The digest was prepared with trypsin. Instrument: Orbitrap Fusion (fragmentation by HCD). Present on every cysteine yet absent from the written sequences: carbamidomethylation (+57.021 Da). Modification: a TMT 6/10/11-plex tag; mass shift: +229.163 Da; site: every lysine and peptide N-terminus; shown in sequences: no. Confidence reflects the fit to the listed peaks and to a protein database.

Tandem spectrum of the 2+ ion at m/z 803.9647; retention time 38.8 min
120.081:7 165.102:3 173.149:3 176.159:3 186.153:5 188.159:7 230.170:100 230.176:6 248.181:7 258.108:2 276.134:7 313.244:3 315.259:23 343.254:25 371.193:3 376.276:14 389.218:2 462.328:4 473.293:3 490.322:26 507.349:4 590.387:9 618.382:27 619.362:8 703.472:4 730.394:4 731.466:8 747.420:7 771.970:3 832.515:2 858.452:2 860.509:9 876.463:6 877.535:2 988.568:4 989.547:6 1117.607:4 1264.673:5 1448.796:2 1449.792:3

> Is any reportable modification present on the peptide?
None.

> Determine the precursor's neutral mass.
Multiplying (m/z − 1.00728) by 2 gives a neutral mass of 1605.915 Da.

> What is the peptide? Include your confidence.
1. IFQLEQENK	99%

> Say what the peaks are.
immonium F 120.081, intact tag 230.170, internal EQ 258.108, internal FQ 276.134, a_1 315.259, b_1 343.254, internal QLE 371.193, y_1 376.276, internal FQL 389.218, a_2 462.328, y_2-NH3 473.293, b_2 490.322, a_3 590.387, b_3 618.382, y_3 619.362, a_4 703.472, y_4-NH3 730.394, b_4 731.466, y_4 747.420, a_5 832.515, y_5-H2O 858.452, b_5 860.509, y_5 876.463, b_6 988.568, y_6 989.547, b_7 1117.607, y_8 1264.673

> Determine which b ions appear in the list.
b1, b2, b3, b4, b5, b6 and b7.

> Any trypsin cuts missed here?
None present.

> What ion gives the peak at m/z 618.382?
You are looking at b_3 at m/z 618.382, which corresponds to the first 3 residues (IFQ), charge 1+.

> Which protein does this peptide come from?
FGFR1 oncogene partner 2 homolog (Fgfr1op2, Q6TA25), residues 204 to 212.